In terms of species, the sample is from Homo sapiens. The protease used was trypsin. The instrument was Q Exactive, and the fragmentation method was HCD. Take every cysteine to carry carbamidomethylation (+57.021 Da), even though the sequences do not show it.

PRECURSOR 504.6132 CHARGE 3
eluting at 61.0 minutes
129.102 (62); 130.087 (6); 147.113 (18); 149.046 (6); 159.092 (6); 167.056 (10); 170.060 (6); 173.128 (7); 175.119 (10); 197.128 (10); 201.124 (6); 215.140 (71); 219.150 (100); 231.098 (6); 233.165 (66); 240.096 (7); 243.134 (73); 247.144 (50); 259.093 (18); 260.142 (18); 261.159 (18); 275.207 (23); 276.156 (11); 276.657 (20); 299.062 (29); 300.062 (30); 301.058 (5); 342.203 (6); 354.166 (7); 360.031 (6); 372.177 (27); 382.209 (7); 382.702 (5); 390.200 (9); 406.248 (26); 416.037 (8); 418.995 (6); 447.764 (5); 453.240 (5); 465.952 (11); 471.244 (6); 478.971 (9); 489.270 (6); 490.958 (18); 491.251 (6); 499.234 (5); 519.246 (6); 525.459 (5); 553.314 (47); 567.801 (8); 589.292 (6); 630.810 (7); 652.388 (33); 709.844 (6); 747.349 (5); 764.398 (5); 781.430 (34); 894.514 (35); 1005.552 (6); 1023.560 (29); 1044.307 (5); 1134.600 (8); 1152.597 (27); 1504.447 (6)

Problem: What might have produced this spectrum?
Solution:
  VFLQ(+0.98)Q(+0.98)LEVFMKK [very high, 99%]

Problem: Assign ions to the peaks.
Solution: 129.102 = y1-H2O; 130.087 = y1-NH3; 147.113 = y1; 215.140 = internal LQ(+0.98)-CO; 219.150 = a2; 231.098 = internal Q(+0.98)Q(+0.98)-CO; 233.165 = internal FL-CO; 243.134 = internal LQ(+0.98); 247.144 = b2; 259.093 = internal Q(+0.98)Q(+0.98); 260.142 = internal MK; 261.159 = internal FL; 275.207 = y2; 342.203 = internal LEV; 372.177 = internal LQ(+0.98)Q(+0.98); 382.209 = y6-H2O 2+; 382.702 = y6-NH3 2+; 390.200 = internal FLQ(+0.98); 406.248 = y3; 447.764 = y7 2+; 471.244 = internal Q(+0.98)LEV; 489.270 = b4; 519.246 = internal FLQ(+0.98)Q(+0.98); 553.314 = y4; 567.801 = y9-H2O 2+; 652.388 = y5; 764.398 = y6-NH3; 781.430 = y6; 894.514 = y7; 1005.552 = y8-H2O; 1023.560 = y8; 1134.600 = y9-H2O; 1152.597 = y9

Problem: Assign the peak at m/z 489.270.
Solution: Peak m/z 489.270 -> b4: the first 4 residues (VFLQ), charge 1+.

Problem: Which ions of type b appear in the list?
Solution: b2 and b4.